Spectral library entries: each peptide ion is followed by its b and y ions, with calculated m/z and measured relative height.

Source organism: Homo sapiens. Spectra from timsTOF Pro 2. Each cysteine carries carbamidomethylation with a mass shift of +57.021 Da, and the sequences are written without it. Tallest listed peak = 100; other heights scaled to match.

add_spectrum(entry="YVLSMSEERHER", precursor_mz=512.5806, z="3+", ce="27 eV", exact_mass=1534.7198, x=[263.139,299.164,363.686,376.223,441.220,537.243,580.759,597.322,637.301,686.836], int=[18,12,23,10,32,17,21,32,100,37], assignment=["b2","y4^2","y5^2","b3","y3","y8^2","y9^2","y4","y10^2","y11^2"])

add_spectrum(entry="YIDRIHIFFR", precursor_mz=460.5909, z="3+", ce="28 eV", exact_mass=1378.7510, x=[469.256,494.796,548.283,552.309,582.340,608.851,719.399,798.426,832.483], int=[100,47,55,55,50,41,55,13,51], assignment=["y3","y7^2","b4","y8^2","y4","y9^2","y5","b6","y6"])

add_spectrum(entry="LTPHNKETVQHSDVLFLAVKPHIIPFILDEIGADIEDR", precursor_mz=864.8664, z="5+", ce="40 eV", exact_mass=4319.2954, x=[643.336,647.299,718.337,775.358,888.442,1016.037,1017.485,1132.512,1245.596,1285.665], int=[39,83,63,100,17,37,41,92,49,81], assignment=["b11^2","y5","y6","y7","y8","b18^2","y9","y10","y11","b11"])

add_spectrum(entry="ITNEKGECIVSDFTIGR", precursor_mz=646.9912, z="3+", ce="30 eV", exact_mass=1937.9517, x=[215.139,297.174,329.182,345.224,386.695,446.272,458.225,466.711,523.253,572.787,586.320,593.341,616.303,643.341,708.367,741.375,772.384,795.400,805.896,862.917,894.468,913.441,932.414,1045.498,1144.567,1167.583,1296.625,1346.626], int=[83,50,16,48,32,62,16,33,53,42,8,32,58,8,45,34,8,100,64,42,69,17,44,17,16,17,8,29], assignment=["b2","y5^2","b3","y3","b7^2","y4","b4","b8^2","b9^2","b10^2","b5","y5","b11^2","b6","y6","y13^2","b7","y7","y14^2","y15^2","y8","y16^2","b8","b9","b10","y10","y11","b12"])

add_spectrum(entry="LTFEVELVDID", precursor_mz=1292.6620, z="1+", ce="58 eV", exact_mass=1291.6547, x=[491.250,574.308,590.318,703.351,719.361,802.419,832.445,931.513,1046.540,1159.625], int=[59,9,37,31,100,20,70,58,81,25], assignment=["b4","y5","b5","y6","b6","y7","b7","b8","b9","b10"])